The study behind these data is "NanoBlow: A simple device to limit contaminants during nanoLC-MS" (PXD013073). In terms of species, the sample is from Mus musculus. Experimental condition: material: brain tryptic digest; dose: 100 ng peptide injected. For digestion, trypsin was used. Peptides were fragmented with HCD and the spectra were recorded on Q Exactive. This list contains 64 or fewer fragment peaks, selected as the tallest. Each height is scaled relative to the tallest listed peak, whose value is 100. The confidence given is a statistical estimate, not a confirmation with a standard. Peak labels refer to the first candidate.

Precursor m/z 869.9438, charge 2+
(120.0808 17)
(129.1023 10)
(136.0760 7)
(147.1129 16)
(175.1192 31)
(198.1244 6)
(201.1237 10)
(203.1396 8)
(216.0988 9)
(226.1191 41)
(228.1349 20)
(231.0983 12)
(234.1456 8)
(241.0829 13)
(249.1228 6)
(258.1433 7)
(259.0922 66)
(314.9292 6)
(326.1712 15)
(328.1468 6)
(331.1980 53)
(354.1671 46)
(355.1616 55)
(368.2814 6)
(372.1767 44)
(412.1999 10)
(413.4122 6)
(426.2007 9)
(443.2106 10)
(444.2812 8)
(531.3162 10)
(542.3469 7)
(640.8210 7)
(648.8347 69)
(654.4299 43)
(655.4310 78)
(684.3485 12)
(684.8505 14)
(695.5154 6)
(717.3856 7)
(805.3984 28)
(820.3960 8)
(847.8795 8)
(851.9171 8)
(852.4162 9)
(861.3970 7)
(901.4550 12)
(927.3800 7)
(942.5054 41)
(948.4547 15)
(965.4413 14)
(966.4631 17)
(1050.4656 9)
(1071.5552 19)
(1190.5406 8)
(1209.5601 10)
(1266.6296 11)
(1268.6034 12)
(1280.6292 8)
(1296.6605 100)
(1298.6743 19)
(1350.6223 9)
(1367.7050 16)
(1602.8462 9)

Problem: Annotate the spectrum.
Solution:
  1296.6605 y11+
  648.8347 y11++
  259.0922 b2+
  355.1616 int(PQE)
  331.1980 y3+
  354.1671 b3-H2O+
  372.1767 b3+
  942.5054 y8+
  226.1191 int(PQ)
  1071.5552 y9+
  1367.7050 y12+
  147.1129 y1+
  684.8505 y12++ iso1
  241.0829 b2-H2O+
  231.0983 a2+
  684.3485 y12++
  201.1237 int(SL)
  443.2106 b4+
  129.1023 y1-H2O+
  412.1999 int(PQW)
  531.3162 y5+
  426.2007 int(APQE)
  234.1456 y2+
  1190.5406 b10-H2O+
  444.2812 y4+
  717.3856 y6+
  198.1244 int(PQ-CO)

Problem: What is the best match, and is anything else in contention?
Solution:
1) EELAPQEPQWSLPSK | 99%

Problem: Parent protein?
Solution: MAP7 domain-containing protein 1 (Map7d1, A2AJI0), residues 769 to 783.

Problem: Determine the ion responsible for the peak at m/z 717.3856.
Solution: The signal at m/z 717.3856 corresponds to y6+, namely the last 6 residues (WSLPSK), charge 1+.